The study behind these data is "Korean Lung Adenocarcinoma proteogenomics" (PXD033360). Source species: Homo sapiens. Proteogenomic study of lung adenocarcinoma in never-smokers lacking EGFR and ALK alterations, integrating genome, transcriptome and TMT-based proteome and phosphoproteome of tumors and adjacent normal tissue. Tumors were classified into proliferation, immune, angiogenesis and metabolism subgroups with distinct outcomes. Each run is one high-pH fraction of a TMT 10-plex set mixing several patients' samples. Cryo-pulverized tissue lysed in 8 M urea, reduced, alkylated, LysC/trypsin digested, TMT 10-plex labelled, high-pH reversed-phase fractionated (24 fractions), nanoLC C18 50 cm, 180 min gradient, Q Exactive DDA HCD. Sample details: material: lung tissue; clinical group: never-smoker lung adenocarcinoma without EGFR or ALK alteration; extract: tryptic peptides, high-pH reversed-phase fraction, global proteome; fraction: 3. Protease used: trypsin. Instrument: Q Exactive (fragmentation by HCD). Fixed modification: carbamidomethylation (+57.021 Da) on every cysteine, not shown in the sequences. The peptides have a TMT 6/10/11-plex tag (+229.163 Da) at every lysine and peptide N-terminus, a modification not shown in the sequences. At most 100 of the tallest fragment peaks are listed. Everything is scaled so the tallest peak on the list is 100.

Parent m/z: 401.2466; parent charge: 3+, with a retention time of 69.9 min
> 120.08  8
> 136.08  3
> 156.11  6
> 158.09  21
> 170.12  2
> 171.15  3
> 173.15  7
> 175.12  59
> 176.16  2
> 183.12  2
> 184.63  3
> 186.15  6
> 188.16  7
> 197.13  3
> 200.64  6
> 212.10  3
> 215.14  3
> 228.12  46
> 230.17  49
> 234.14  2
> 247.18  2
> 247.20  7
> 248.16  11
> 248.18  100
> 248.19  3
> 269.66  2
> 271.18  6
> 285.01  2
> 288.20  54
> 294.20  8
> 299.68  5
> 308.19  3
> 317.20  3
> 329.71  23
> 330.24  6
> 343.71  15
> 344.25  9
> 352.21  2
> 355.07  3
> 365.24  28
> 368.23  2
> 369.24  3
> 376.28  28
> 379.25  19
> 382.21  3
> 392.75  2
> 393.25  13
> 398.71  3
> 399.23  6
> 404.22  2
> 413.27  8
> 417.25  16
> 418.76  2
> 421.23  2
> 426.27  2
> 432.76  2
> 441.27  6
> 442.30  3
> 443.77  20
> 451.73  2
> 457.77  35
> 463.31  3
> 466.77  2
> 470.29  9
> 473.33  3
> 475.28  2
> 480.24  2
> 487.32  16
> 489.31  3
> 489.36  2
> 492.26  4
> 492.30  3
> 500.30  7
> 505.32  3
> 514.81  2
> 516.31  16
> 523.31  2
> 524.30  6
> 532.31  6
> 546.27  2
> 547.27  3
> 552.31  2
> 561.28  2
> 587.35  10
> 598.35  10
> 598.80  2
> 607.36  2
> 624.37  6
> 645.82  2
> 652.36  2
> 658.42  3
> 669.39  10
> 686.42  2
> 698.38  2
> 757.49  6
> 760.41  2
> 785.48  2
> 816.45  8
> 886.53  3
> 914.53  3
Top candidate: RTQAVELR (0.99)
Mods: only the fixed ones
Precursor error: +3.2 ppm
Bonds covered: 6 of 7
From protein: 3'-5' exoribonuclease HELZ2 (HELZ2, Q9BYK8)
Residues: 365-372
Species: Homo sapiens
Stretches of unproven order: R1-T2
Marked peaks: 158.09 [y1-NH3] | 175.12 [y1] | 230.17 [whole tag] | 271.18 [y2-NH3] | 288.20 [y2] | 299.68 [b3-NH3++] | 308.19 [b3++] | 343.71 [b4++] | 393.25 [b5++] | 399.23 [y3-H2O] | 417.25 [y3] | 457.77 [b6++] | 470.29 [b2-NH3] | 487.32 [b2] | 516.31 [y4] | 587.35 [y5] | 598.35 [b3-NH3] | 658.42 [a4] | 669.39 [b4-NH3] | 686.42 [b4] | 698.38 [y6-NH3] | 757.49 [a5] | 785.48 [b5] | 886.53 [a6] | 914.53 [b6]